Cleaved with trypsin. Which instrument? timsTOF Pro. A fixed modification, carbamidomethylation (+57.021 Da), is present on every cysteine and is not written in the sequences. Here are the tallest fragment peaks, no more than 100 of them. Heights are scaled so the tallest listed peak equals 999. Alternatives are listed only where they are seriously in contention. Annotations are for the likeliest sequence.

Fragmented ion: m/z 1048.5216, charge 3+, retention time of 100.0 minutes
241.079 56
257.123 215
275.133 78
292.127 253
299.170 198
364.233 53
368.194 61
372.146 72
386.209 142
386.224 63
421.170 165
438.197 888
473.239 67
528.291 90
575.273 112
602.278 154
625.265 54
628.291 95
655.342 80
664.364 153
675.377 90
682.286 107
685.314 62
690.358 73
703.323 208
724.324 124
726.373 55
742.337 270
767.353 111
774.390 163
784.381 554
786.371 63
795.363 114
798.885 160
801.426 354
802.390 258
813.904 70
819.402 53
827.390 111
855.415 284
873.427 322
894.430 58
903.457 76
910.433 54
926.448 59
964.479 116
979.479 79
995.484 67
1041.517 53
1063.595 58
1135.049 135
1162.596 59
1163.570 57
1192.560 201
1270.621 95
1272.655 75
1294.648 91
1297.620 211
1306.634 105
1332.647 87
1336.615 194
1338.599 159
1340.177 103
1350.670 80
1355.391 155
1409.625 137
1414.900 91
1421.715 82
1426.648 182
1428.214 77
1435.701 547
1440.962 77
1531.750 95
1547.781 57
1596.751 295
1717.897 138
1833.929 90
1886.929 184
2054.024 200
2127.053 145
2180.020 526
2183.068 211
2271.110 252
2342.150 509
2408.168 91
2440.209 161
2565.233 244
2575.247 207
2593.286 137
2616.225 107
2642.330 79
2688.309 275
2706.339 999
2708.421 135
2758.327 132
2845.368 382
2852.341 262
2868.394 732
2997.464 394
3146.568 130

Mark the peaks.
y2 275.133
y3 438.197
y5 664.364
y6 801.426
y7 964.479
y10 1306.634
y12 1547.781
y12(2+) 774.390
y14 1717.897
y19 2271.110
y20 2342.150
y24 2758.327
y25 2845.368
b3 299.170
b6 602.278
b7 703.323
b8 802.390
b9 873.427
b12 1192.560
b14 1426.648
b16 1596.751
b21 2180.020
b24 2593.286
b25 2706.339
b27 2997.464
y2-18 257.123
y3-17 421.170
y18-17 2183.068
b4-18 368.194
b7-18 685.314
b8-18 784.381
b9-18 855.415
b10-18 926.448
b13-17 1338.599
b14-17 1409.625
b24-18 2575.247
b25-64 2642.330
b25-18 2688.309
b26-17 2852.341
internal YQ 292.127
internal HIL 364.233

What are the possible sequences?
{"NAISDTTVAAM[Oxidation]TYAGILQDQVYHILYQQ": "very high"}

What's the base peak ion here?
m/z 2706.339: b25, the first 25 residues (NAISDTTVAAMTYAGILQDQVYHIL), charge 1+.